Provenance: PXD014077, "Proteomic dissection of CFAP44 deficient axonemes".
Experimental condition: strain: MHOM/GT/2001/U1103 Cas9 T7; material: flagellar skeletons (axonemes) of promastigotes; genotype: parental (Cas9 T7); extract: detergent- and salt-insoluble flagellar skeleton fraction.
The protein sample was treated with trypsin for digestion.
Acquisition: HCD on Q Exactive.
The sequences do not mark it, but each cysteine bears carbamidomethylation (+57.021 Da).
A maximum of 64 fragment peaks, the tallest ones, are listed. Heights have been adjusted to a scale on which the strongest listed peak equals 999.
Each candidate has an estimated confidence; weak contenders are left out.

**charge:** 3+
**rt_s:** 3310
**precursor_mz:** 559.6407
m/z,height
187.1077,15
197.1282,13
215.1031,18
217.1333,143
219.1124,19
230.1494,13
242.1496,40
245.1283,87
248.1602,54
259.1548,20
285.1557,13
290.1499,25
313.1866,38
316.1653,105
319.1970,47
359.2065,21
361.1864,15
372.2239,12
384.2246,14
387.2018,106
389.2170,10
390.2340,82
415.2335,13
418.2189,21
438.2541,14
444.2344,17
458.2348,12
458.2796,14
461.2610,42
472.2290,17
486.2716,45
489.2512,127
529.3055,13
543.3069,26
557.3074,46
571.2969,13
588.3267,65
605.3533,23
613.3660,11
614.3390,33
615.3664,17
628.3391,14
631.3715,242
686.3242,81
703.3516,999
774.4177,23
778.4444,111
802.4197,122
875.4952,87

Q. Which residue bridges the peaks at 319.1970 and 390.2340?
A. The peaks are 71.0370 apart, matching alanine (A) with residue mass 71.0371.

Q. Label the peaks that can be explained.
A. 248.1602 is y2 +TK; 319.1970 is y3 +A; 390.2340 is y4 +A; 631.3715 is y7 +AAV; 778.4444 is y8 +F; 875.4952 is y9 +P; 438.2541 is y9++; 418.2189 is b4; 489.2512 is b5 +A; 245.1283 is b5++; 588.3267 is b6 +V; 703.3516 is b7 +D; 802.4197 is b8 +V; 230.1494 is y2-H2O; 372.2239 is y4-H2O; 187.1077 is y4-NH3++; 543.3069 is y6-NH3; 613.3660 is y7-H2O; 472.2290 is b5-NH3; 571.2969 is b6-NH3; 686.3242 is b7-NH3; 461.2610 is a5; 197.1282 is internal VP; 215.1031 is internal VD; 219.1124 is internal FA; 242.1496 is internal AAV; 285.1557 is internal GGAV; 290.1499 is internal FAA; 313.1866 is internal AAVA; 316.1653 is internal PFA; 387.2018 is internal PFAA; 389.2170 is internal FAAV; 415.2335 is internal VPFA; 486.2716 is internal PFAAV; 557.3074 is internal PFAAVA

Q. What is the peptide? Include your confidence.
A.
  RFGGAVDVPFAAVAATK, probability 0.99

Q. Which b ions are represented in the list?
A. b4, b5, b6, b7 and b8.

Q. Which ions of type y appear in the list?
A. y2, y3, y4, y7, y8 and y9.

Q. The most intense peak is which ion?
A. The signal at m/z 703.3516 is annotated b7: the first 7 residues (RFGGAVD), charge 1+.